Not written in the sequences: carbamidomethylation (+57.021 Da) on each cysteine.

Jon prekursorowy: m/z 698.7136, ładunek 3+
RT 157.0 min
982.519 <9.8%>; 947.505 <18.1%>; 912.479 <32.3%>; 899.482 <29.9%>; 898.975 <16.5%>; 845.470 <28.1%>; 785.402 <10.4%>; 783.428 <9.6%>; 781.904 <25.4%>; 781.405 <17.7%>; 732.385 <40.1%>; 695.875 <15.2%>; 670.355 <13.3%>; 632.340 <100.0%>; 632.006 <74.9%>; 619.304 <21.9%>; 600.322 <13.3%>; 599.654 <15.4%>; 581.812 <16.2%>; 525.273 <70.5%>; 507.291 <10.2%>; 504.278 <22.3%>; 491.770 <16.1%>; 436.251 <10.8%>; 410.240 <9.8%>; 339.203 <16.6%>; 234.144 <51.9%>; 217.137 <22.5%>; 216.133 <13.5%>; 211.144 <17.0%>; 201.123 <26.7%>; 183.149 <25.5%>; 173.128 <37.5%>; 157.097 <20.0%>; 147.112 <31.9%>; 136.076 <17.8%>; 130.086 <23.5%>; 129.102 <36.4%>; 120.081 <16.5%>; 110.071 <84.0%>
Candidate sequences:
- ISPPLQAYIEHLLDNGVSK (almost certain)
Modified residues: none; Calculated monoisotopic mass: 2093.1157 Da; Precursor error: +1.6 ppm; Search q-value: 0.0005; Stretches of unproven order: I1-S2, P4-E10, N15-V17
Peak annotations:
982.519 <9.8%> <y9>; 947.505 <18.1%> <y17++>; 912.479 <32.3%> <unknown>; 899.482 <29.9%> <y16++ M+1>; 898.975 <16.5%> <y16++>; 845.470 <28.1%> <y8>; 785.402 <10.4%> <y14-NH3++>; 783.428 <9.6%> <unknown>; 781.904 <25.4%> <unknown>; 781.405 <17.7%> <unknown>; 732.385 <40.1%> <y7>; 695.875 <15.2%> <unknown>; 670.355 <13.3%> <internal PPLQAY>; 632.340 <100.0%> <y17+++ M+1>; 632.006 <74.9%> <y17+++>; 619.304 <21.9%> <y6>; 600.322 <13.3%> <unknown>; 599.654 <15.4%> <y16+++>; 581.812 <16.2%> <unknown>; 525.273 <70.5%> <unknown>; 507.291 <10.2%> <internal PPLQA>; 504.278 <22.3%> <y5>; 491.770 <16.1%> <y9++>; 436.251 <10.8%> <internal PPLQ>; 410.240 <9.8%> <internal PLQA>; 339.203 <16.6%> <internal PLQ>; 234.144 <51.9%> <y2>; 217.137 <22.5%> <unknown>; 216.133 <13.5%> <y2-H2O>; 211.144 <17.0%> <internal PL>; 201.123 <26.7%> <b2>; 183.149 <25.5%> <internal PL-CO>; 173.128 <37.5%> <a2>; 157.097 <20.0%> <internal GV>; 147.112 <31.9%> <y1>; 136.076 <17.8%> <imm. Y>; 130.086 <23.5%> <y1-NH3>; 129.102 <36.4%> <y1-H2O>; 120.081 <16.5%> <unknown>; 110.071 <84.0%> <imm. H>

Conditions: Peptides were produced with trypsin as the protease. Spectra were acquired by HCD fragmentation; the instrument was Q Exactive.